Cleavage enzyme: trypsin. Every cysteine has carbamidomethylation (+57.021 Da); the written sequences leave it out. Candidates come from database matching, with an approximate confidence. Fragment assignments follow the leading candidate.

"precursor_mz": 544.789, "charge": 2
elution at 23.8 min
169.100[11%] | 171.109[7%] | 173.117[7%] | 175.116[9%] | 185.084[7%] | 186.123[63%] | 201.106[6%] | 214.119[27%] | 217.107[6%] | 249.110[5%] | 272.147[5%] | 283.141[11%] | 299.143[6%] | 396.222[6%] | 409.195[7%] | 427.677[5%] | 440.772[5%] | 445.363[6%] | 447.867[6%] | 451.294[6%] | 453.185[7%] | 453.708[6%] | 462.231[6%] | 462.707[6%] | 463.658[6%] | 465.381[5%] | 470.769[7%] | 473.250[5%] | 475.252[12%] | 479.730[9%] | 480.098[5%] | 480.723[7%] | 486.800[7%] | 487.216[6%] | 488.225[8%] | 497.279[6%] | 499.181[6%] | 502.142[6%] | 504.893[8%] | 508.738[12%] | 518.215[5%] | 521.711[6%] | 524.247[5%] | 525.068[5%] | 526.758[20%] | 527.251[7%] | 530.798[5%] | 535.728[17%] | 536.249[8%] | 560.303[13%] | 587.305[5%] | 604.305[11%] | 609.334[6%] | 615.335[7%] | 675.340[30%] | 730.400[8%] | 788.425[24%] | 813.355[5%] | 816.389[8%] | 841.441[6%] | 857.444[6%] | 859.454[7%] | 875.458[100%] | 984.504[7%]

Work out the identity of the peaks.
175.116 y1, 186.123 a2, 214.119 b2, 283.141 b3-18, 396.222 b4-18, 604.305 y5, 675.340 y6, 788.425 y7, 857.444 y8-18, 875.458 y8

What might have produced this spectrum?
NVSLAESVNR, firm, 99%